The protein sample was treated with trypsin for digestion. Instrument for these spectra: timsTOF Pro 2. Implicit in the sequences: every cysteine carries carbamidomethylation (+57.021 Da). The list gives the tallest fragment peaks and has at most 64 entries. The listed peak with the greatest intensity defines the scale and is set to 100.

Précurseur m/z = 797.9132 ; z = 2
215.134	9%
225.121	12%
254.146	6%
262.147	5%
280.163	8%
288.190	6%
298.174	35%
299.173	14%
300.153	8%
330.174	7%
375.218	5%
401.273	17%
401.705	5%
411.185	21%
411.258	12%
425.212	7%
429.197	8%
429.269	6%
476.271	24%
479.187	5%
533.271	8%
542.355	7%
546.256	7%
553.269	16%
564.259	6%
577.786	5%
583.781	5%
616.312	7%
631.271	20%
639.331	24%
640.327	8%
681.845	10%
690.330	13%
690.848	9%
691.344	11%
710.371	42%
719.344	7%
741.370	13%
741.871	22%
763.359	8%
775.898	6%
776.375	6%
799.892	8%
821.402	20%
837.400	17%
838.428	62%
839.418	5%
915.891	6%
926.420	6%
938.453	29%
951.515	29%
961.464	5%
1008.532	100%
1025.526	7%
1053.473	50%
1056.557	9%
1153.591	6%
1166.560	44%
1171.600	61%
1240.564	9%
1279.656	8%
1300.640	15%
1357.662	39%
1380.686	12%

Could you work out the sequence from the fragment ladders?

In neutral form, the 2+ precursor at m/z 797.9132 has a mass of 1593.812 Da.

y ladder (C-terminus first), start = water + proton (19.018):
y2 262.147: +243.129 = a gap that could be D + K, or R + S
y3 425.212: +163.065 = Y
y4 553.269: +128.057 = Q
y5 690.330: +137.061 = H
y6 837.400: +147.070 = F
y7 938.453: +101.053 = T
y8 1053.473: +115.020 = D
y9 1166.560: +113.087 = L/I
y10 1279.656: +113.096 = L/I
y11 1380.686: +101.030 = T
Remainder from the last y ion to MH+: 214.13 = a gap that could be L/I + T

Reading from the N-terminal end, the b series starts at a proton (1.007):
b? 429.269: +428.262 = an unread stretch
b? 542.355: +113.086 = L/I

From these steps alone: <gap 214.13>TLLDTFHQY<gap 243.129>. L is written for L/I.

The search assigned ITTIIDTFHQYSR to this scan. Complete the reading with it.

IT accounts for the 214.13 gap (calc. 214.132).
SR accounts for the 243.129 gap (calc. 243.133).
Peptide mass: 1593.815 Da (calculated).

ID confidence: confident
Peak annotations: 262.147 y2, 425.212 y3, 553.269 y4, 690.330 y5, 837.400 y6, 938.453 y7, 1053.473 y8, 1166.560 y9, 583.781 y9++, 1279.656 y10, 640.327 y10++, 1380.686 y11, 690.848 y11++, 741.370 y12++, 429.269 b4, 542.355 b5, 681.845 y11-H2O++, 298.174 b3-H2O, 411.258 b4-H2O, 1153.591 b10-NH3, 288.190 a3, 401.273 a4, 691.344 y11++ isotope, 741.871 y12++ isotope